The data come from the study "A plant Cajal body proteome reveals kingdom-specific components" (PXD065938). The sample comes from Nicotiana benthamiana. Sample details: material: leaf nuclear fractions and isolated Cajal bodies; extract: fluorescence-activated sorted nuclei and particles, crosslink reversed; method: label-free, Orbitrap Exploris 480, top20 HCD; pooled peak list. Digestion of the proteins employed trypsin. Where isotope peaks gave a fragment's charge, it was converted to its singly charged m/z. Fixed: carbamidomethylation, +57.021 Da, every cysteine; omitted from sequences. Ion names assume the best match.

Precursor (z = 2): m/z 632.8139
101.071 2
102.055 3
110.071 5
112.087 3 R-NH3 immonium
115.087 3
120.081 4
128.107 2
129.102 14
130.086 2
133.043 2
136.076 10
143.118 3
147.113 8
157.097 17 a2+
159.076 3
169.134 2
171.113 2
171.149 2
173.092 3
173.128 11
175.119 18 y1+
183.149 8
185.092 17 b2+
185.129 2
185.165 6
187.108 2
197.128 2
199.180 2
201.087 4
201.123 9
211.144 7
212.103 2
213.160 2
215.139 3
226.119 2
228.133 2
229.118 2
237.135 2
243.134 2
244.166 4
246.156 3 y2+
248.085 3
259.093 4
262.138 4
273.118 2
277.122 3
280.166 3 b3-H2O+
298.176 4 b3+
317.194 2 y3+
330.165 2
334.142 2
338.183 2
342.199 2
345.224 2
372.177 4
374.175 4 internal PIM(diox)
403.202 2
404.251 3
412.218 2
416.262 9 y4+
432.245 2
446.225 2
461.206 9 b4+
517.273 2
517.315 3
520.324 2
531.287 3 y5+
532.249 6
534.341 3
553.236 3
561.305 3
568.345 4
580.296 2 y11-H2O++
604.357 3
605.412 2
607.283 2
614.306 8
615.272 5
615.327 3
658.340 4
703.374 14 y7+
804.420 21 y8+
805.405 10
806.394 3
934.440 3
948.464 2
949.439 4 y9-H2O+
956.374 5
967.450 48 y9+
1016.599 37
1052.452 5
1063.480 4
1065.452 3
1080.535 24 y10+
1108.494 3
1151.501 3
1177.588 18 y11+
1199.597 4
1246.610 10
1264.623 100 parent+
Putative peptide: SPIM(diox)TATDVAAR
Certainty: strong
Lower-ranked matches: nothing close
Modified residues: dioxidation on M4; Chemical formula: C51H89N15O20S; Share of listed intensity explained: 50%; Observed mass: 1263.613 Da